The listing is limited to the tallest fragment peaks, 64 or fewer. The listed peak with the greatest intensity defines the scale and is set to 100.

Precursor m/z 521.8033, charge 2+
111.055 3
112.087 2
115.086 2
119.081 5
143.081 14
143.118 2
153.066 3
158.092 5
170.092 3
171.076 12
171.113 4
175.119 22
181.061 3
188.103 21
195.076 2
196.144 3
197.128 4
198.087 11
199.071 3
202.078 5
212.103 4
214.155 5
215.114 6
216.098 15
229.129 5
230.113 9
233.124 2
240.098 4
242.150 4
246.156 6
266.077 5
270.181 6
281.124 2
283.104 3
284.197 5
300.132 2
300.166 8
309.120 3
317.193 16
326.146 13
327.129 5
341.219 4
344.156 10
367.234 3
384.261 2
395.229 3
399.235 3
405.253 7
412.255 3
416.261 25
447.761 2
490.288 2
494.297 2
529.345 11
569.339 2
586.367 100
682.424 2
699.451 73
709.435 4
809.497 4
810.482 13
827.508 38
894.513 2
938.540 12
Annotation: y_6 = 586.37 | y_7 = 699.45 | y_8 = 827.51 | y_4 = 416.26 | y_1 = 175.12 | a_2 = 188.10 | y_3 = 317.19 | b_2 = 216.10 | internal-AA = 143.08 | b_3-H2O = 326.15 | y_8-NH3 = 810.48 | b_2-H2O = 198.09 | y_5 = 529.35 | b_3 = 344.16 | internal-TQ = 230.11 | y_3-NH3 = 300.17 | y_2 = 246.16 | internal-GLV = 270.18 | y_2-NH3 = 229.13 | b_3-NH3 = 327.13 | y_1-NH3 = 158.09 | internal-QL-CO = 214.16 | internal-LGL = 284.20 | internal-LG = 171.11 | internal-GLVA = 341.22 | internal-TQ-H2O = 212.10 | internal-QL = 242.15 | y_4-NH3 = 399.24 | b_2-NH3 = 199.07 | internal-QLGL = 412.26 | y_6-NH3 = 569.34 | internal-LG-CO = 143.12 | internal-AA-CO = 115.09 | y_7-NH3 = 682.42 | immonium R-NH3 = 112.09
Matches:
1. NTQLGLVAAR | 99%
Mods: none | Theoretical neutral mass: 1041.5931 Da | Error: -1.0 ppm | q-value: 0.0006 | Stretches of unproven order: N1-T2

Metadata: The specimen is from Chryseobacterium sp. P567. The sample: strain: WX1; material: cells; time: 24 h; medium: doxycycline degradation medium. The digestion used trypsin. Acquired on Orbitrap Exploris 480 with HCD.